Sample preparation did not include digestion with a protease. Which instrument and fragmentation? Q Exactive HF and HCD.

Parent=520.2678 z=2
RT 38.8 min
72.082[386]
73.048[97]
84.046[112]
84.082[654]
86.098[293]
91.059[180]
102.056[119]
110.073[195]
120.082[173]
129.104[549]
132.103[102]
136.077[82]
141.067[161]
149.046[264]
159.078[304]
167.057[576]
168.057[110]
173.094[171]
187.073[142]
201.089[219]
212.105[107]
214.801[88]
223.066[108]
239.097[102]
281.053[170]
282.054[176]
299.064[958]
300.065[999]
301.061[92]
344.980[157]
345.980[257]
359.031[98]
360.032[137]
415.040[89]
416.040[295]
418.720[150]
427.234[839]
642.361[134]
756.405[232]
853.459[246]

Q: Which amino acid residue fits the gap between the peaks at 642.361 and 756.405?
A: The distance between the peaks is 114.044, which fits the residue mass of asparagine (N), 114.043.

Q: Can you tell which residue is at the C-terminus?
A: Residue: leucine or isoleucine (L/I).

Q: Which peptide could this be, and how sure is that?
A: GEPNQRPEL
Confidence: confident, 99%

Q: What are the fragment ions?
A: 84.046 E-H2O immonium, 86.098 L/I immonium, 102.056 E immonium, 132.103 y1, 159.078 a2, 187.073 b2, 418.720 y7-NH3^2, 427.234 y7^2, 642.361 y5, 756.405 y6, 853.459 y7

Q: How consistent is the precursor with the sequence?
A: Theoretical m/z 520.2620; mass error +11.2 ppm.

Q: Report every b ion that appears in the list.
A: b2.

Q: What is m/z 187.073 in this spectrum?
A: You are looking at b2 at m/z 187.073, which corresponds to the first 2 residues (GE), charge 1+.

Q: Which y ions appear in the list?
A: y1, y5, y6 and y7.